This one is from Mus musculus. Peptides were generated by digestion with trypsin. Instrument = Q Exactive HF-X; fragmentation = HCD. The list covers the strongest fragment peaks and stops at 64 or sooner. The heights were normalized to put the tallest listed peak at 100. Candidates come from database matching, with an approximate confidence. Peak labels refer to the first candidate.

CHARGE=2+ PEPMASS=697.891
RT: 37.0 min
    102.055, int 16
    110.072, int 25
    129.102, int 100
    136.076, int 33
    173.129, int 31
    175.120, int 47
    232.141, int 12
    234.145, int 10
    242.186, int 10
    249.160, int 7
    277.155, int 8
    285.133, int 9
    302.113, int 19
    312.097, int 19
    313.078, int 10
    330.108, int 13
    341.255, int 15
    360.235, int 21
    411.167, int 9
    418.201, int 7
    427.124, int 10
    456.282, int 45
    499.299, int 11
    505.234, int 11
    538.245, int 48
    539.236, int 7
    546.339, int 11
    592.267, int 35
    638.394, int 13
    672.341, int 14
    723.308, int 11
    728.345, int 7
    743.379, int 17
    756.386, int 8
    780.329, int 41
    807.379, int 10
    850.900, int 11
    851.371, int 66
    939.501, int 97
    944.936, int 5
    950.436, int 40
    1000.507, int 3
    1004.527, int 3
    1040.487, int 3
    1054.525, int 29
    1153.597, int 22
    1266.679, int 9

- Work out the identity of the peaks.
  175.120 is y1 +R, 672.341 is y8, 743.379 is y9 +A, 939.501 is y11 +PV, 1054.525 is y12 +D, 1153.597 is y13 +V, 1266.679 is y14 +L, 242.186 is b2 +KL, 341.255 is b3 +V, 456.282 is b4 +D

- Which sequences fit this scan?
  KLVDPVAAAGGPGSR (very high)

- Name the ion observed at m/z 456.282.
  The annotation at m/z 456.282 is b4, which stands for the first 4 residues (KLVD), charge 1+.